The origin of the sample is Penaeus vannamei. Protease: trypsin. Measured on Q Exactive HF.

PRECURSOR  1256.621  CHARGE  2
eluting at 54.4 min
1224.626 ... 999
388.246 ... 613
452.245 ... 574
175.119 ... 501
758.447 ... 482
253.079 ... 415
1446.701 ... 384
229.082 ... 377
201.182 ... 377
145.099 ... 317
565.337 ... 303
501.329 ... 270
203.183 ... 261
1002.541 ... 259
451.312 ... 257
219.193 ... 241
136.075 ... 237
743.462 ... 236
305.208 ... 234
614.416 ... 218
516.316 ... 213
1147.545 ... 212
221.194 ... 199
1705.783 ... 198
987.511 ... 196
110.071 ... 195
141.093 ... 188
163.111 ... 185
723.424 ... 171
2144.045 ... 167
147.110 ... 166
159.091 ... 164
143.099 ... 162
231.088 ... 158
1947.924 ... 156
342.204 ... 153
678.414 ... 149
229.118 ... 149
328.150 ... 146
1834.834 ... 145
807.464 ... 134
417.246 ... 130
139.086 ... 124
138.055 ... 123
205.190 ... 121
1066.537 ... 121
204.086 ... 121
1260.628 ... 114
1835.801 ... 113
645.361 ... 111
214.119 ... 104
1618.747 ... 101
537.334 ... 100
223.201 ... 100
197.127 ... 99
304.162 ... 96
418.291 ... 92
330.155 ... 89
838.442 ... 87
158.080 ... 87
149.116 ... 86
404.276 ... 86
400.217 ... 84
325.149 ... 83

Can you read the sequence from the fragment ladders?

A precursor at m/z 1256.621 with charge 2+ means a neutral mass of 2511.227 Da.

y series from the C-terminal end, starting value H2O + H+ (19.018):
y1 175.119: +156.101 = R
y2 304.162: +129.043 = E
y3 417.246: +113.084 = L/I
y4 516.316: +99.070 = V
y5 645.361: +129.045 = E
y6 758.447: +113.086 = L/I
y(n) 987.511: +229.064 = a gap, perhaps D + N
y(n) 1147.545: +160.034 = C(+57.02)
y(n) 1260.628: +113.083 = L/I
y(n) 1446.701: +186.073 = W
y(n) 1618.747: +172.046 = a gap, perhaps D + G
y(n) 1705.783: +87.036 = S
y(n) 1834.834: +129.051 = E
y(n) 1947.924: +113.090 = L/I
End of the y ladder to MH+: 564.31 = a gap, perhaps L/I + M(+15.99), or P + Y, after taking off the terminal +304.21

b ions: N-terminus first, starting mass one proton (1.007):
b1 452.245: +451.238 = M(+15.99) with the terminal +304.21
b2 565.337: +113.092 = L/I
b3 678.414: +113.077 = L/I
b4 807.464: +129.050 = E
b(n) 1066.537: +259.073 = a stretch of undetermined residues

Putting the steps together: [iTRAQ8plex]-M[Oxidation]LLES<172.046>WLC[Carbamidomethyl]<229.064>LEVLER. This is not a full sequence. L = Leu or Ile.

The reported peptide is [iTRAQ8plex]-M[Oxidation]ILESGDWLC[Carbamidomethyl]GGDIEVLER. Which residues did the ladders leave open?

Gap 172.046 -> GD (172.048)
Gap 229.064 -> GGD (229.070)
Calculated mass 2511.229 Da; observed 2511.227 Da.

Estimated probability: 99%
Ions assigned: y1 +R = 175.119, y2 +E = 304.162, y3 +L = 417.246, y4 +V = 516.316, y5 +E = 645.361, y6 +I = 758.447, y9 +GGD = 987.511, y10 +C[Carbamidomethyl] = 1147.545, y11 +L = 1260.628, y12 +W = 1446.701, y14 +GD = 1618.747, y15 +S = 1705.783, y16 +E = 1834.834, y17 +L = 1947.924, b1 +[iTRAQ8plex]-M[Oxidation] = 452.245, b2 +I = 565.337, b3 +L = 678.414, b4 +E = 807.464, b7 +SGD = 1066.537, y3-NH3 = 400.217, b3-CH4SO = 614.416, b4-CH4SO = 743.462, b7-CH4SO = 1002.541, a2 = 537.334, prec-CH4SO++ = 1224.626, internal IEV = 342.204, immonium W = 159.091